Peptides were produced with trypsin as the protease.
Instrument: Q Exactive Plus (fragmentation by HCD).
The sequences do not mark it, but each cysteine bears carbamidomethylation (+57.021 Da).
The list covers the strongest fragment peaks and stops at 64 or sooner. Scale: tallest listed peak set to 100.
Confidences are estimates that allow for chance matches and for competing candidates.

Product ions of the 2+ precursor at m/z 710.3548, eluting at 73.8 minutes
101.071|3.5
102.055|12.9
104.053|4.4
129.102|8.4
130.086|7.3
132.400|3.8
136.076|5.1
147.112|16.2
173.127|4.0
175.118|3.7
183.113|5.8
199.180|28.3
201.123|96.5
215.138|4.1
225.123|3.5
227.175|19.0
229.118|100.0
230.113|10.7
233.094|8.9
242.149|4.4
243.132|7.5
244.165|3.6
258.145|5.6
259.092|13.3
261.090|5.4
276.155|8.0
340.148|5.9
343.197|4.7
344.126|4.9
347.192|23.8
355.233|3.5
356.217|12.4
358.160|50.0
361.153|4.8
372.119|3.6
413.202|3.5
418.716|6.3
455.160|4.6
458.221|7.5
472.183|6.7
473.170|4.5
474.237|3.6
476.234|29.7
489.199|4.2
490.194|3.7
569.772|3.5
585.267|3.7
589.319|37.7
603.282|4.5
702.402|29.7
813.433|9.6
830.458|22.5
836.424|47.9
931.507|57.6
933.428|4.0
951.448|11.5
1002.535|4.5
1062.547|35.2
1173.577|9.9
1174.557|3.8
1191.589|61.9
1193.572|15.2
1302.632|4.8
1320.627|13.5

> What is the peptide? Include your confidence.
1) VEEMTQILEAEK [very strong]

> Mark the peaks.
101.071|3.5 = Imm-Q
102.055|12.9 = Imm-E
104.053|4.4 = Imm-M
129.102|8.4 = y1-H2O
130.086|7.3 = y1-NH3
132.400|3.8 = ?
136.076|5.1 = ?
147.112|16.2 = y1
173.127|4.0 = ?
175.118|3.7 = ?
183.113|5.8 = ?
199.180|28.3 = internal IL-CO
201.123|96.5 = a2
215.138|4.1 = internal LE-CO
225.123|3.5 = internal LE-H2O
227.175|19.0 = internal IL
229.118|100.0 = b2
230.113|10.7 = internal TQ
233.094|8.9 = internal MT
242.149|4.4 = internal QI
243.132|7.5 = internal LE
244.165|3.6 = ?
258.145|5.6 = y2-H2O
259.092|13.3 = internal EE
261.090|5.4 = internal EM
276.155|8.0 = y2
340.148|5.9 = b3-H2O
343.197|4.7 = internal TQI
344.126|4.9 = ?
347.192|23.8 = y3
355.233|3.5 = internal QIL
356.217|12.4 = internal ILE
358.160|50.0 = b3
361.153|4.8 = internal MTQ
372.119|3.6 = ?
413.202|3.5 = ?
418.716|6.3 = ?
455.160|4.6 = ?
458.221|7.5 = y4-H2O
472.183|6.7 = ?
473.170|4.5 = ?
474.237|3.6 = internal MTQI
476.234|29.7 = y4
489.199|4.2 = b4
490.194|3.7 = internal EMTQ
569.772|3.5 = ?
585.267|3.7 = ?
589.319|37.7 = y5
603.282|4.5 = ?
702.402|29.7 = y6
813.433|9.6 = y7-NH3
830.458|22.5 = y7
836.424|47.9 = ?
931.507|57.6 = y8
933.428|4.0 = ?
951.448|11.5 = ?
1002.535|4.5 = ?
1062.547|35.2 = y9
1173.577|9.9 = y10-H2O
1174.557|3.8 = y10-NH3
1191.589|61.9 = y10
1193.572|15.2 = ?
1302.632|4.8 = y11-H2O
1320.627|13.5 = y11

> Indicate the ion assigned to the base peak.
The ion b2 accounts for m/z 229.118: the first 2 residues (VE), charge 1+.